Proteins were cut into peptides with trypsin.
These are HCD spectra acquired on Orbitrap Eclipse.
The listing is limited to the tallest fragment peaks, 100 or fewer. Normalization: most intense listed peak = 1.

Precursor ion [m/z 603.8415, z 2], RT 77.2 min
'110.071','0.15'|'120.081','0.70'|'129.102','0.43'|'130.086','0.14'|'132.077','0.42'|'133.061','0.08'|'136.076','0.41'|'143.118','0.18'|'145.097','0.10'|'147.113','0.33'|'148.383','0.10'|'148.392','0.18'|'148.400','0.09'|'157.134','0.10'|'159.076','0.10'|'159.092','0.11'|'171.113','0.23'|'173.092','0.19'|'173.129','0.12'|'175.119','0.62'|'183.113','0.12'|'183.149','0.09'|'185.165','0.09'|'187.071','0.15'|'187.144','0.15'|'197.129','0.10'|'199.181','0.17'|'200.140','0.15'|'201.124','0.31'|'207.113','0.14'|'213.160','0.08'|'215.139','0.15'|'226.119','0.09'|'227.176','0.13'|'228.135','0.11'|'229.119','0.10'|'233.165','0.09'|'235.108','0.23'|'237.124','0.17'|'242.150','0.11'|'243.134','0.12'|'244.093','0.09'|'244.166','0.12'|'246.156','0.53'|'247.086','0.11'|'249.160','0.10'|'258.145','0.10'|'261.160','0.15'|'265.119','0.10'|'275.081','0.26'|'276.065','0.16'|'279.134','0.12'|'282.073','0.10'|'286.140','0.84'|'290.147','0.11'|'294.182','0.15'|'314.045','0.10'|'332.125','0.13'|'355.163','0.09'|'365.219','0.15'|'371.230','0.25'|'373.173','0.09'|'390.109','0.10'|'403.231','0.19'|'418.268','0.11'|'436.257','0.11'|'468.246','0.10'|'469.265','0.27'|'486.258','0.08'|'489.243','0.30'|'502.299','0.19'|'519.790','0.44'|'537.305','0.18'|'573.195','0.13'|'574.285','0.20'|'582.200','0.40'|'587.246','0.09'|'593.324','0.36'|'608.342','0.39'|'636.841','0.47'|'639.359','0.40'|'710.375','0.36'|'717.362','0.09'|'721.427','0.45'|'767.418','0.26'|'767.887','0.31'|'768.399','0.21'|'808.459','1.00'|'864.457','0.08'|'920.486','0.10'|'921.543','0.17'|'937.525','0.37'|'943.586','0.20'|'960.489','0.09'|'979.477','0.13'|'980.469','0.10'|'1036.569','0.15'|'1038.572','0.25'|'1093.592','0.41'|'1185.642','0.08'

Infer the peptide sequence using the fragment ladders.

The precursor at m/z 603.8415 with charge 2+ has a neutral mass of 1205.668 Da.

y series (read from the C-terminus; start 19.018, water plus a proton):
y1 147.113: +128.095 = K
y2 294.182: +147.069 = F
y3 365.219: +71.037 = A
y4 436.257: +71.038 = A
y5 537.305: +101.048 = T
y6 608.342: +71.037 = A
y7 721.427: +113.085 = L/I
y8 808.459: +87.032 = S
y9 921.543: +113.084 = L/I
y10 1036.569: +115.026 = D
y11 1093.592: +57.023 = G
Subtract the last y ion from the whole peptide (MH+): 113.08 = L/I

In the b series, reading runs from the N-terminus and begins at a proton (1.007):
b2 171.113: +170.106 = a gap that could be A + V, or G + L/I
b3 286.140: +115.027 = D
b5 486.258: +200.118 = a gap that could be L/I + S, or T + V

Result: LGDLSLATAAFK, 1205.666 Da (calculated). These steps cannot tell L from I.

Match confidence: very high
Explained peaks: 120.081 -> F immonium, 129.102 -> y1-H2O+, 130.086 -> y1-NH3+, 143.118 -> a2+, 147.113 -> y1+, 171.113 -> b2+, 258.145 -> a3+, 286.140 -> b3+, 294.182 -> y2+, 365.219 -> y3+, 373.173 -> int. GDLS, 436.257 -> y4+, 468.246 -> b5-H2O+, 486.258 -> b5+, 537.305 -> y5+, 608.342 -> y6+, 721.427 -> y7+, 808.459 -> y8+, 921.543 -> y9+, 1036.569 -> y10+, 1093.592 -> y11+